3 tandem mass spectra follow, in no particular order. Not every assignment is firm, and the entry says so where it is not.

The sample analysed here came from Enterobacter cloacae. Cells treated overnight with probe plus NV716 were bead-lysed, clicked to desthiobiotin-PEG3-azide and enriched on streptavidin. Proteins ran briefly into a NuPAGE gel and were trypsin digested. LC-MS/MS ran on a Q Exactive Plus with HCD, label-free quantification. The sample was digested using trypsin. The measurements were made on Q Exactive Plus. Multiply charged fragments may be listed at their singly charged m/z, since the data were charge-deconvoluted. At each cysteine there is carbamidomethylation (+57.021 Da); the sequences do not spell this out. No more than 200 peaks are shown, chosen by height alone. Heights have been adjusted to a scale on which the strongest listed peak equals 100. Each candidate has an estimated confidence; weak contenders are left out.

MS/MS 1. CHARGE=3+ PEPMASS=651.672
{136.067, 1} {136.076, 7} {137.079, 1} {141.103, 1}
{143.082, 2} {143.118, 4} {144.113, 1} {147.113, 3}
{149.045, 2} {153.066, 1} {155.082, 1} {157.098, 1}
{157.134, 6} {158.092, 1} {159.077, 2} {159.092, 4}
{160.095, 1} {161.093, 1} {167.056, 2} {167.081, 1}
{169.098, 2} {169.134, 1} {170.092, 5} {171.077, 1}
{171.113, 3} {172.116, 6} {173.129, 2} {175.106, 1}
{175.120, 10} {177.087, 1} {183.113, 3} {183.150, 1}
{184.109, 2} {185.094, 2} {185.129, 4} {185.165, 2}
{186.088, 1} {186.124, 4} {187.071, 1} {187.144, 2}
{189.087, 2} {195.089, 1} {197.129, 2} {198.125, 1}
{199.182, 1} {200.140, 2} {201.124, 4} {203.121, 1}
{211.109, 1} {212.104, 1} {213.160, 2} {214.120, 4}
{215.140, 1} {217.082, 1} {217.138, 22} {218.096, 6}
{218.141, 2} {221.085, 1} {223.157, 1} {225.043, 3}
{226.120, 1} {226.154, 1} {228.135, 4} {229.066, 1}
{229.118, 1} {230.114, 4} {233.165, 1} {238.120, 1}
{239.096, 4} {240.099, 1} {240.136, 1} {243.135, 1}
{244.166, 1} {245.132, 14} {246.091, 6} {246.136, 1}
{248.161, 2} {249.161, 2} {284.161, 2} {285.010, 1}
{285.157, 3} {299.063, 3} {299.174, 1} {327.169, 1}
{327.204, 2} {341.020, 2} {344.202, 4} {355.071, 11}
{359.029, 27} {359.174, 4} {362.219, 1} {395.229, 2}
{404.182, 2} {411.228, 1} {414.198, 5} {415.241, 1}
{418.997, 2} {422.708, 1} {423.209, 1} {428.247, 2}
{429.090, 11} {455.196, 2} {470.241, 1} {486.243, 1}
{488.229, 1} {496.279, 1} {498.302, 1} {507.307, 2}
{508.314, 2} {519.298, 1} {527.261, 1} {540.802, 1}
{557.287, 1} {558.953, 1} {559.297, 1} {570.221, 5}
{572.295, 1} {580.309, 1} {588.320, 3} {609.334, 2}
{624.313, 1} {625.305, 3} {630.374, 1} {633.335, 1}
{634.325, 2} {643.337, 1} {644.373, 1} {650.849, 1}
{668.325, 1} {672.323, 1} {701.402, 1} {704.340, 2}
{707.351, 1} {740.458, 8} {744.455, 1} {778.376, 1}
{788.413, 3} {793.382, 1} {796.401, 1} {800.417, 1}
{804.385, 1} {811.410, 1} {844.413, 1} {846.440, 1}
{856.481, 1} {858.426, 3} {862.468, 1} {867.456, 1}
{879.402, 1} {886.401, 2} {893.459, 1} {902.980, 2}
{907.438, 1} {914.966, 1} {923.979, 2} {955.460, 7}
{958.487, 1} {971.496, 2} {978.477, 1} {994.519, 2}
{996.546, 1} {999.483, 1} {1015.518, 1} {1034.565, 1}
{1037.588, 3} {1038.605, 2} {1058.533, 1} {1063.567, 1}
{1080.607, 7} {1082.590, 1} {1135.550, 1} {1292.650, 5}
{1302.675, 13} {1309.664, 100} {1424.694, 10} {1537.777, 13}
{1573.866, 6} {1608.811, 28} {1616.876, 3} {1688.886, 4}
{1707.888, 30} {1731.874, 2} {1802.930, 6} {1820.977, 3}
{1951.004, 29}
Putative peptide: not identified

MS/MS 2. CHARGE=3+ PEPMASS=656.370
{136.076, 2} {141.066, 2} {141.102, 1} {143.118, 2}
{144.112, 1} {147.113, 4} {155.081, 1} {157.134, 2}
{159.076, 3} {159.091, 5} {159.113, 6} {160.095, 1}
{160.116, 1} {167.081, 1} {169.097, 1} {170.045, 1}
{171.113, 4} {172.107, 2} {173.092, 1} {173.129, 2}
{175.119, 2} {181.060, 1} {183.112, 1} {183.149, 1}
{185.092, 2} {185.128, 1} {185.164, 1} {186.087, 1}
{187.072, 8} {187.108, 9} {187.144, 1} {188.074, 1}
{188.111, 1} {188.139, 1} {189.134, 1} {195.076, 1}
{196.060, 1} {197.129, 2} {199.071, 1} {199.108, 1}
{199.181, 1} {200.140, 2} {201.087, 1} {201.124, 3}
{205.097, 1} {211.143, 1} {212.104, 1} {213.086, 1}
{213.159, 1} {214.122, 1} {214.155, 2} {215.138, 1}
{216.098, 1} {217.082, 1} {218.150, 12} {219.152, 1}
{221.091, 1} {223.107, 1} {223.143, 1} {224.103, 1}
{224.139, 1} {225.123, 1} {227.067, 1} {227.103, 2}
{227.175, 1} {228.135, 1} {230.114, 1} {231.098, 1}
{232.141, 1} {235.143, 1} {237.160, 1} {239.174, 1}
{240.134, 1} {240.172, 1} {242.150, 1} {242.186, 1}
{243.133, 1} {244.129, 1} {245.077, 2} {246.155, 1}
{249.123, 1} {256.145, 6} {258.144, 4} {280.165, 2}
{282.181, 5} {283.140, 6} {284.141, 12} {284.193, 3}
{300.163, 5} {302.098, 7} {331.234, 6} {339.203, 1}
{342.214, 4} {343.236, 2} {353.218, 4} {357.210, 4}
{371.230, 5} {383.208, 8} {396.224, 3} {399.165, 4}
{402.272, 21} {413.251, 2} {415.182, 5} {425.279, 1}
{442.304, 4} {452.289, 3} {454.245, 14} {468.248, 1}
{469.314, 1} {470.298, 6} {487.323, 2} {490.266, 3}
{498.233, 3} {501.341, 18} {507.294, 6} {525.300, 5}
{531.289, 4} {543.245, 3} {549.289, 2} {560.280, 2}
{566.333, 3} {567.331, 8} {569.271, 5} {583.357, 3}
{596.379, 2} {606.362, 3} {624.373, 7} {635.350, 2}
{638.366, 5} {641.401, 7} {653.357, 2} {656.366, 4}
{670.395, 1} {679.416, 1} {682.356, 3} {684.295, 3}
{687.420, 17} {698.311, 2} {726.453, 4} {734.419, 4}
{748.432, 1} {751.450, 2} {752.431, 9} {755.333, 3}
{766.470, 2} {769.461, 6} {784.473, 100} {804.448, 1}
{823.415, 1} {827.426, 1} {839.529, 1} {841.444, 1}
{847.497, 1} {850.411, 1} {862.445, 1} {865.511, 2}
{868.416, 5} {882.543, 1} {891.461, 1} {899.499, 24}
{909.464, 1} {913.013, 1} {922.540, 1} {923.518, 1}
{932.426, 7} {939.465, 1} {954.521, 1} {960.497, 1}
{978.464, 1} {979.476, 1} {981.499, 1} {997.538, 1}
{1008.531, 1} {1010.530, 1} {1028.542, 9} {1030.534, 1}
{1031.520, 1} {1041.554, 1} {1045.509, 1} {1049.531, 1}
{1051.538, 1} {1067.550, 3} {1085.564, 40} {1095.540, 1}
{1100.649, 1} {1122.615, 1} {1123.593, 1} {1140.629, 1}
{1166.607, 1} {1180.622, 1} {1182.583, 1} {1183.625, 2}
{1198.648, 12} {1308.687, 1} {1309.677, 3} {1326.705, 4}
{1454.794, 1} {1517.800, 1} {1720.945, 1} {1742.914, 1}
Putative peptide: no reliable match

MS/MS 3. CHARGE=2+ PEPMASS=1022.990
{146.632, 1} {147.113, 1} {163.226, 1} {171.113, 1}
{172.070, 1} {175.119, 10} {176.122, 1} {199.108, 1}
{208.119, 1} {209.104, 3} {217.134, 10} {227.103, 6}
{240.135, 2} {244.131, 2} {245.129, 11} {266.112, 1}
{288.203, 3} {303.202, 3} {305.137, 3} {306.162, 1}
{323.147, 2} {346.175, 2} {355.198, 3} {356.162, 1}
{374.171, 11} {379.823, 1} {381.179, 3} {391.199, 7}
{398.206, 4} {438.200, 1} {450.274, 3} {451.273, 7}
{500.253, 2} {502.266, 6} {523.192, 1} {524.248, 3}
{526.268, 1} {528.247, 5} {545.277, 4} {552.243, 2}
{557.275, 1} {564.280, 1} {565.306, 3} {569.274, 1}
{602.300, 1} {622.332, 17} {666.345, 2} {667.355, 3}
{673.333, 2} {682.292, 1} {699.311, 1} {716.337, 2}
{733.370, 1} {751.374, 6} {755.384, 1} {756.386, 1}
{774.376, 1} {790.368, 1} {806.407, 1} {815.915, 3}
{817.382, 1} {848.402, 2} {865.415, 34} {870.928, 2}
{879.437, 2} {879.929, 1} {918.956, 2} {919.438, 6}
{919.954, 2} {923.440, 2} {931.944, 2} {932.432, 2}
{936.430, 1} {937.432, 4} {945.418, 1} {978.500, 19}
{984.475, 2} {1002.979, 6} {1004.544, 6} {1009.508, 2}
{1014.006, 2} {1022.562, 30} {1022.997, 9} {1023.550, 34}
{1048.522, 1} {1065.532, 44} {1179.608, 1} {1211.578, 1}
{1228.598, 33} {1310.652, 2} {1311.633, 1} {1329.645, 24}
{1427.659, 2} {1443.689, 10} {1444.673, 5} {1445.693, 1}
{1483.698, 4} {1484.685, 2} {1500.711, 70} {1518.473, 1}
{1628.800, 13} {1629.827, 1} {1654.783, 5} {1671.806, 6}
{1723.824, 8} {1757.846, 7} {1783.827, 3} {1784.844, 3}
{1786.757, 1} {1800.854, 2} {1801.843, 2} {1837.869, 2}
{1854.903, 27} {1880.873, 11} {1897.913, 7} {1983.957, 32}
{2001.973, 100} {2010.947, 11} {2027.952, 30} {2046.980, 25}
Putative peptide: FPEK(+43.01)GNTYSINEGNYIR, probability 0.90
Calculated monoisotopic mass: 2043.9650 Da
Marked peaks:
- 172.070: int(GN)
- 175.119: y1
- 176.122: y1 M+1
- 199.108: int(PE-CO)
- 217.134: a2
- 227.103: int(PE)
- 245.129: b2
- 288.203: y2
- 346.175: a3
- 356.162: b3-H2O
- 374.171: b3
- 391.199: int(NYI)
- 398.206: int(PEK(+43.01))
- 528.247: b4-NH3
- 545.277: b4
- 565.306: y4
- 602.300: b5
- 622.332: y5
- 699.311: b6-NH3
- 716.337: b6
- 733.370: y6-H2O
- 751.374: y6
- 817.382: b7
- 865.415: y7
- 978.500: y8
- 1022.997: precursor++
- 1065.532: y9
- 1211.578: y10-NH3
- 1228.598: y10
- 1311.633: y11-H2O
- 1329.645: y11
- 1443.689: y12
- 1500.711: y13
- 1654.783: y14-NH3
- 1671.806: y14
- 1783.827: y15-NH3
- 1784.844: y15-NH3 M+1
- 1800.854: y15
- 1801.843: y15 M+1
- 1880.873: y16-NH3
- 1897.913: y16